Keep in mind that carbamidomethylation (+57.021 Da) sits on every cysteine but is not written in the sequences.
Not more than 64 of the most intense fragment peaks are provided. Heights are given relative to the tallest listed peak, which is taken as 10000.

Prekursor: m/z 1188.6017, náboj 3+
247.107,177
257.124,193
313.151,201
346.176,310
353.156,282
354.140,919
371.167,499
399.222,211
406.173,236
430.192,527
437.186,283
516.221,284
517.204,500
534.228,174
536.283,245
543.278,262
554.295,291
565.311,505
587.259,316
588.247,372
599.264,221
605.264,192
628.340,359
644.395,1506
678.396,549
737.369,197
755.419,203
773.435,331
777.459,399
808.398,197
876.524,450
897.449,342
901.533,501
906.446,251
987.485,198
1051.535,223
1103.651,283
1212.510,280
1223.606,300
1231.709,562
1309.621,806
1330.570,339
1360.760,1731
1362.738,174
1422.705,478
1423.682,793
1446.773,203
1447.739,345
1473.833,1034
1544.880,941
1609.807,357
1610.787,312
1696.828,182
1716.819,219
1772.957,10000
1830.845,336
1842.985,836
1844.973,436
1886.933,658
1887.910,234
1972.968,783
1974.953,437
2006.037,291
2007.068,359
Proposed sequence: GAQTTLYTVLSDNLISGGYYSNCALKEPSTIVK
Confidence: 90%
Molecular formula: C157H251N39O53S | Matched intensity: 13% | Order not shown by the fragments: G1-Q3, T4-I15, G17-Y19, S21-L25, P28-K33
Labelled peaks:
b3 257.12
b6-H2O 554.30
y6 644.40
y7-H2O 755.42
y7 773.44
y8 901.53
y16-H2O++ 906.45
y18++ 987.49
y13 1446.77
y14 1609.81
y17 1886.93
Likely also present: QNQYAPMAIEQQVVVIYAGVR (2+), giving b3 371.17, b4 534.23, y5 565.31, b5 605.26, y6 678.40, y7 777.46, y8 876.52, y10 1103.65, y11 1231.71, y12 1360.76, y13 1473.83, y14 1544.88, y18 2007.07

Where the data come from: Sample source (organism): Schistosoma mansoni. Sample conditions: material: male head; time: adult, 45 days after mouse infection; sex: male. The sample was digested using trypsin.